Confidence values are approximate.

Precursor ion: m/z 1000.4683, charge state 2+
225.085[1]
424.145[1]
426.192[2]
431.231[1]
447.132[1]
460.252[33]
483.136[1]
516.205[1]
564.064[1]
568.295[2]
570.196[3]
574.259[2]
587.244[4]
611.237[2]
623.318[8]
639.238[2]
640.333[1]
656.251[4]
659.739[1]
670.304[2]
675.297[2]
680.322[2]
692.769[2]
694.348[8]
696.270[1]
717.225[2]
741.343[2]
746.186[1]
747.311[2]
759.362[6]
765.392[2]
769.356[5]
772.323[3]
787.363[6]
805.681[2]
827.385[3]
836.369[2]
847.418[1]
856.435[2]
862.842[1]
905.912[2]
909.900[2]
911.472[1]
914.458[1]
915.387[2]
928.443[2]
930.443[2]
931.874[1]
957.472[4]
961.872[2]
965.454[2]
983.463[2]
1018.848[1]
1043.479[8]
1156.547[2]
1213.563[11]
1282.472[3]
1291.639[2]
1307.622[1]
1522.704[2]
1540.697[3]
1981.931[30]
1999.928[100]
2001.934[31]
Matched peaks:
460.252 y4
623.318 y5 +Y
694.348 y6 +A
765.392 y7 +A
928.443 y8 +Y
1043.479 y9 +D
1156.547 y10 +I
1213.563 y11 +G
587.244 b6
787.363 b8 +SI
957.472 b10 +GI
1540.697 b15
905.912 y17-17^2
656.251 b7-18
769.356 b8-18
1522.704 b15-18
759.362 a8
1999.928 parent
Peptide call: ATDGNQSIGIDYAAYPTSR
P(correct): 99%
PTMs: none
Monoisotopic mass: 1998.9283 Da
Cleavages seen: 9 of 18
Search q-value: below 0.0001
Observed mass: 1998.922 Da
Residues the ladder does not order: A1-Q6, S7-I8, P16-R19

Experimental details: The biological source of the sample is Flavobacterium johnsoniae. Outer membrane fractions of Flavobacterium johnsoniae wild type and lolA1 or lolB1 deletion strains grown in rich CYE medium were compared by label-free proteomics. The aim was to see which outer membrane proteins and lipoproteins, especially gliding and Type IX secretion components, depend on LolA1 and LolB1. Proteolysis was carried out with trypsin. Acquisition instrument: timsTOF Pro.